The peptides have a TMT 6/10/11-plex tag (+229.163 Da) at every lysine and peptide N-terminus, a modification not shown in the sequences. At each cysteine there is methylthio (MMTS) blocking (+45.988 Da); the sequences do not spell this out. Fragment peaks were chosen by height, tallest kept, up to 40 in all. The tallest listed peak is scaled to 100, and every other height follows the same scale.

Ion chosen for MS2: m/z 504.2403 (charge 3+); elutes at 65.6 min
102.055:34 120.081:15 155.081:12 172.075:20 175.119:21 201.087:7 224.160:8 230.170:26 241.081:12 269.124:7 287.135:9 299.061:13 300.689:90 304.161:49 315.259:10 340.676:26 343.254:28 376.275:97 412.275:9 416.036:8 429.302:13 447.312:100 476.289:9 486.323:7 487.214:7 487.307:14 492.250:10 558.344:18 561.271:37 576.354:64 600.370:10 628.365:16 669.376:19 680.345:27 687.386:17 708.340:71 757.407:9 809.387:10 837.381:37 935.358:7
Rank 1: ICS[Phospho]FEEAK (99%)
Calculated mass: 1509.7014 Da | Error: -1.6 ppm | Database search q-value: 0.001 | Source protein: Serine/threonine-protein phosphatase 2B catalytic subunit beta isoform (Ppp3cb, P48453) | Species: Mus musculus | Neutral mass: 1509.699 Da | Stretches of unproven order: S3-E5
Assignments:
102.055 34 imm E
120.081 15 imm F
155.081 12 none
172.075 20 none
175.119 21 none
201.087 7 internal EA
224.160 8 y2^2
230.170 26 whole tag
241.081 12 none
269.124 7 none
287.135 9 none
299.061 13 none
300.689 90 none
304.161 49 none
315.259 10 a1
340.676 26 none
343.254 28 b1
376.275 97 y1
412.275 9 none
416.036 8 none
429.302 13 y2-H2O
447.312 100 y2
476.289 9 none
486.323 7 none
487.214 7 none
487.307 14 none
492.250 10 b2
558.344 18 y3-H2O
561.271 37 b3-H3PO4
576.354 64 y3
600.370 10 none
628.365 16 none
669.376 19 none
680.345 27 none
687.386 17 y4-H2O
708.340 71 b4-H3PO4
757.407 9 none
809.387 10 none
837.381 37 b5-H3PO4
935.358 7 b5

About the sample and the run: The sample material stems from Mus musculus. Experimental condition: strain: C57BL/6J; material: quadriceps muscle; extract: TiO2 phosphopeptide enrichment (acetyl-lysine flow-through); sex: female; mixed groups: young, aged, aged + Corylin, pooled reference. Digestion: trypsin. Acquisition was done on Orbitrap Fusion Lumos.